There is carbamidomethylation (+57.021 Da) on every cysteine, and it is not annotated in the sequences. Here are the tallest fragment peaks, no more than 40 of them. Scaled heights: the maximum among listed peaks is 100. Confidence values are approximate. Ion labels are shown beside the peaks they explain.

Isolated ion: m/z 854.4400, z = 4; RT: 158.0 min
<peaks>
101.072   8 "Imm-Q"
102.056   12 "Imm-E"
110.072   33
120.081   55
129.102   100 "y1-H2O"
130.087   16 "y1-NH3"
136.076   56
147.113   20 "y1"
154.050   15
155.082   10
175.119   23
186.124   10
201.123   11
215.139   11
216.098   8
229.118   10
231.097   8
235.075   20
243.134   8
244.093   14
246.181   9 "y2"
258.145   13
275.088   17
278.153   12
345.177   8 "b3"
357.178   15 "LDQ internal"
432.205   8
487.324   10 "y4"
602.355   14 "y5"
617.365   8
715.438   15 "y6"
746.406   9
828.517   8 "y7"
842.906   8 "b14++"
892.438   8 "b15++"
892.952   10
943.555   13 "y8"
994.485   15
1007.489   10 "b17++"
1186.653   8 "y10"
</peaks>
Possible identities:
  KTDKPRQEDKDDLDVTELTNEDLLDQLVK with an M+1 precursor: 90%
Mods: none; Molecular formula: C144H241N39O56; Matched intensity: 42%; Bonds covered: 12 of 28; Protein's organism: Homo sapiens; Observed mass: 3413.731 Da (M+1 peak)

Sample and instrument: The sample was sourced from Homo sapiens. enzyme=trypsin. Ion dissociation was performed by HCD.